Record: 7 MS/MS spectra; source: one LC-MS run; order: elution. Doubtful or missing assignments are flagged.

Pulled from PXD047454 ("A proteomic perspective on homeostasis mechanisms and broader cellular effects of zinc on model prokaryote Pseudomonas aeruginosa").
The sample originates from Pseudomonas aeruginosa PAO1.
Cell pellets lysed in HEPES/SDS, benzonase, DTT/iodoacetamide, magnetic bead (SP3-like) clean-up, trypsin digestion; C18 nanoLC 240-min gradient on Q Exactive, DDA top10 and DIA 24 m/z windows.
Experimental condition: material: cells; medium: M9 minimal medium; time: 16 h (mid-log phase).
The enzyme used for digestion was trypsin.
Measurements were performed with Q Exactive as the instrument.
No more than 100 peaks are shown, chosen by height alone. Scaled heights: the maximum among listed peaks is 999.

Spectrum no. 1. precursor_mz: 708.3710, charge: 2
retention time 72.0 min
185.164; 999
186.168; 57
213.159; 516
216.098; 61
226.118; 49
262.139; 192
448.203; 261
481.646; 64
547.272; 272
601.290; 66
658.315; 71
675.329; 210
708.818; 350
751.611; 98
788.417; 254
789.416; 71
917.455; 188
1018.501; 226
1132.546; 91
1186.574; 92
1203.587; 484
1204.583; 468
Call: unknown
Neutral mass: 1414.727 Da

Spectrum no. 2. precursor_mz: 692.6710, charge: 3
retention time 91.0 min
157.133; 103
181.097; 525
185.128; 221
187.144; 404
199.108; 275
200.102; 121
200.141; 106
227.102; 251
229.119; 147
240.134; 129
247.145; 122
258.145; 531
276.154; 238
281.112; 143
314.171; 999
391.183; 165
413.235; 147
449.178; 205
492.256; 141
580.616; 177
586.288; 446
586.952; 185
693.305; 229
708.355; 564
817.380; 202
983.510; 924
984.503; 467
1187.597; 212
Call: not identified
Neutral mass: 2074.991 Da

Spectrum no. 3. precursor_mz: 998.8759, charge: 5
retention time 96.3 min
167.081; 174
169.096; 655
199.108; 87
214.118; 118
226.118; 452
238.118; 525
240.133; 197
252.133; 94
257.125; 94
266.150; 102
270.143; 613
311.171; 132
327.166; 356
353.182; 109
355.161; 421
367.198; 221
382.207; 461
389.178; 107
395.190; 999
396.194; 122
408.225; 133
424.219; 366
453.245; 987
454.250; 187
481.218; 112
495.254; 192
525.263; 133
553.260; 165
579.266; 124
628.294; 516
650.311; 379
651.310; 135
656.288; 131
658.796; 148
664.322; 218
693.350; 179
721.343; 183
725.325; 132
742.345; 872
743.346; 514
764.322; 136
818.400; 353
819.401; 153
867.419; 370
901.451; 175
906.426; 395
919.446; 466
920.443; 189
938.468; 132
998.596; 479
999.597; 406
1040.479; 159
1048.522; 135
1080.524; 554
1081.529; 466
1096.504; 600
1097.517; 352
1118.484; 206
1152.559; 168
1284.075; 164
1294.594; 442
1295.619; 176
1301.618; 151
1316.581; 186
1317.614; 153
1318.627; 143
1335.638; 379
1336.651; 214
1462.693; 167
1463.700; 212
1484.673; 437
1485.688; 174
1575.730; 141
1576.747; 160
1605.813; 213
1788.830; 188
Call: none found
Neutral mass: 4989.343 Da

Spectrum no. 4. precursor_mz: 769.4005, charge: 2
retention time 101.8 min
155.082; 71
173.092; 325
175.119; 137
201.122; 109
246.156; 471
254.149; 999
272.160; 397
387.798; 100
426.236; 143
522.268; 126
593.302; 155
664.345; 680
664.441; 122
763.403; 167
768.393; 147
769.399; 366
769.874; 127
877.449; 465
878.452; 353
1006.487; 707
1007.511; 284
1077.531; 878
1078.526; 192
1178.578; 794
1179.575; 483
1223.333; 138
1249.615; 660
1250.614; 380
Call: unknown
Neutral mass: 1536.786 Da

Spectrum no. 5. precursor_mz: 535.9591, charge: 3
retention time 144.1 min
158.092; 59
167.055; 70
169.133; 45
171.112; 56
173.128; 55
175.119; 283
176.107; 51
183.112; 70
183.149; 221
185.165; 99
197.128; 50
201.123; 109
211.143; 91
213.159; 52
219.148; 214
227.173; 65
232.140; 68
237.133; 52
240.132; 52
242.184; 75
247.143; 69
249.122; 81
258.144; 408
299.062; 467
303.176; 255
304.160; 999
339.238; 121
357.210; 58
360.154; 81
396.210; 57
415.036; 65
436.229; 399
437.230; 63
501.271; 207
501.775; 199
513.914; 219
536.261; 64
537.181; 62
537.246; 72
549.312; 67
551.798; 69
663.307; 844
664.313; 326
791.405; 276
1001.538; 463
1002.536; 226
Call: not identified
Neutral mass: 1604.855 Da

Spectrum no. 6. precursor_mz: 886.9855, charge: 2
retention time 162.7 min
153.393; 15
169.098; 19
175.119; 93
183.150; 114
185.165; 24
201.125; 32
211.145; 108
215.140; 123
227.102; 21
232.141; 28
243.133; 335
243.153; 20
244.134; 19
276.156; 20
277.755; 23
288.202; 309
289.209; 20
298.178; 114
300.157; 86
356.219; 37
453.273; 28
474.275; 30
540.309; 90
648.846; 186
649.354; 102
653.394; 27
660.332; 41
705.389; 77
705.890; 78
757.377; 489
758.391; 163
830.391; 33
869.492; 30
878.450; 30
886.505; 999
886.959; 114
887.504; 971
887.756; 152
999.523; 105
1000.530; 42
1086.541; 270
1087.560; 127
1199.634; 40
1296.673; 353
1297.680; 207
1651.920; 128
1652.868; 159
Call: unknown
Neutral mass: 1771.956 Da

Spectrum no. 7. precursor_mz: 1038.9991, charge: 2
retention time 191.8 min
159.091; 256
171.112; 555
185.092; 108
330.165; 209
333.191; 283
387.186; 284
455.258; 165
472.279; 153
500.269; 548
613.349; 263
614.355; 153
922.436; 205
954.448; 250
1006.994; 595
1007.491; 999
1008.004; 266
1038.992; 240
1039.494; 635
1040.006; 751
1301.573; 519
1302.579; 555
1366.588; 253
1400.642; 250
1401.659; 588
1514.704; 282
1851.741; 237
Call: unidentified
Neutral mass: 2075.984 Da